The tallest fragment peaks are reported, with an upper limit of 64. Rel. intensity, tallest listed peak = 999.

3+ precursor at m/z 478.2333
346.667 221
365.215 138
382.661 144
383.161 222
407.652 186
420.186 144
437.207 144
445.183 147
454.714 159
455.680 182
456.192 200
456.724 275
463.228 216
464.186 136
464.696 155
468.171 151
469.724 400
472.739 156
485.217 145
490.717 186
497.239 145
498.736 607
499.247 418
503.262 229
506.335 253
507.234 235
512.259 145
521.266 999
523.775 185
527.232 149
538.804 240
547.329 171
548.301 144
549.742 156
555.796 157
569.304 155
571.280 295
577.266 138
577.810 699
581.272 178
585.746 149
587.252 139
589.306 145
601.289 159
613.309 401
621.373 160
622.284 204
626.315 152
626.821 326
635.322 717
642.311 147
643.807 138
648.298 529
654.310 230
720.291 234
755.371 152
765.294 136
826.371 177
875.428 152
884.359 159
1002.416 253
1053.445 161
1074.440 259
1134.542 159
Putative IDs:
  YDLPATIDFIVK + a calcium ion in place of two protons (+37.947 Da) (site open) - very likely, 90%
Organism: Homo sapiens | Measured neutral mass: 1431.678 Da
Peak labels: 521.266 -> y9++; 635.322 -> y11++; 577.810 -> y10++; 1074.440 -> b9+; 506.335 -> y4+; 472.739 -> y8++; 569.304 -> y10-NH3++; 626.315 -> y11-H2O++; 755.371 -> y6-NH3+; 512.259 -> y9-H2O++

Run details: The sample material stems from Homo sapiens. Protease: trypsin. The measurements were made on autoflex.